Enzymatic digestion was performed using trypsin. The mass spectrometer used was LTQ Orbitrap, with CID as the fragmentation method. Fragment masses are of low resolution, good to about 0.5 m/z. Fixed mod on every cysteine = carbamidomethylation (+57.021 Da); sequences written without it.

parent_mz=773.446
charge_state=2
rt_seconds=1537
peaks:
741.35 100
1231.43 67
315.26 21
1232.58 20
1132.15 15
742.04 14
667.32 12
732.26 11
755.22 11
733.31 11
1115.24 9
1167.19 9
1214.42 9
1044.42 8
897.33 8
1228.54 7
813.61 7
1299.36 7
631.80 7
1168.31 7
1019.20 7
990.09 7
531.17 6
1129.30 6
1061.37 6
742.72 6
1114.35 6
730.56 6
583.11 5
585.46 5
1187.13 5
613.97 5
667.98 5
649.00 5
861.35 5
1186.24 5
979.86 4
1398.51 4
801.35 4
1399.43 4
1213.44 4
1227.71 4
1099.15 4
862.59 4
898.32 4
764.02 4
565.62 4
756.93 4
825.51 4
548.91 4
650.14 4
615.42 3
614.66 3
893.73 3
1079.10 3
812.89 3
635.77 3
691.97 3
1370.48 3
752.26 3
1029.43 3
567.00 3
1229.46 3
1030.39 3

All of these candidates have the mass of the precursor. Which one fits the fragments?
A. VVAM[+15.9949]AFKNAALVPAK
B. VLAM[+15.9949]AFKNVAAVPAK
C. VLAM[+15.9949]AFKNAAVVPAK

B, peptide VLAM[+15.9949]AFKNVAAVPAK.

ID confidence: almost certain
Fragment annotation:
315.26 y3
649.00 b6
667.32 y13 2+
752.26 y8-NH3
897.33 y9
898.32 y9 isotope
1061.37 b10
1114.35 b11-H2O
1115.24 y11 or b11-NH3
1132.15 b11
1213.44 b12-H2O
1214.42 b12-NH3
1231.43 b12
1232.58 b12 isotope